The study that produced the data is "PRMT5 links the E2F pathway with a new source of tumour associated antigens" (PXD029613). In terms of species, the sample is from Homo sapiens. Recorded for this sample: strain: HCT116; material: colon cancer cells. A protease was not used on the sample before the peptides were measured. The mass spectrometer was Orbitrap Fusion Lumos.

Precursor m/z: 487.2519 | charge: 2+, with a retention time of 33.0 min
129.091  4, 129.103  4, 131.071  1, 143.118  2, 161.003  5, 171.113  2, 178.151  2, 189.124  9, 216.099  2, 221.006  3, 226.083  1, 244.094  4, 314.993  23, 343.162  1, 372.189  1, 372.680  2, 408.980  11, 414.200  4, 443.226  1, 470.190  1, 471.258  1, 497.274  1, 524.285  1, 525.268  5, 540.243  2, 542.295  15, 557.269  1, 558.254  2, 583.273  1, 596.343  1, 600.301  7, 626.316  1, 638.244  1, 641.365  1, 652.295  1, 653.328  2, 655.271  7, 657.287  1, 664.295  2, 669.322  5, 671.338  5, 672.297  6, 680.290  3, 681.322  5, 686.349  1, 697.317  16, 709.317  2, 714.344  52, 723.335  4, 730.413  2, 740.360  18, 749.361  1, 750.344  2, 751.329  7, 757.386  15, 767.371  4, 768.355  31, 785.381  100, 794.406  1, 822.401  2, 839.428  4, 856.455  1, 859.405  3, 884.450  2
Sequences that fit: {"NEKDINAVA": "99%"}
Calculated mass: 972.4876 Da | Backbone bonds with an ion: 6 of 8 | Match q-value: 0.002 | Taxon: Homo sapiens | Measured neutral mass: 972.489 Da
Assigned peaks:
  171.113 y2-H2O+
  189.124 y2+
  216.099 a2+
  226.083 b2-H2O+
  244.094 b2+
  343.162 internal-DIN
  372.189 b3+
  414.200 internal-DINA
  470.190 b4-NH3+
  471.258 internal-KDIN
  583.273 b5-NH3+
  600.301 b5+
  686.349 a6+
  697.317 b6-NH3+
  714.344 b6+
  730.413 y7+
  757.386 a7+
  767.371 b7-H2O+
  768.355 b7-NH3+
  785.381 b7+
  856.455 a8+
  884.450 b8+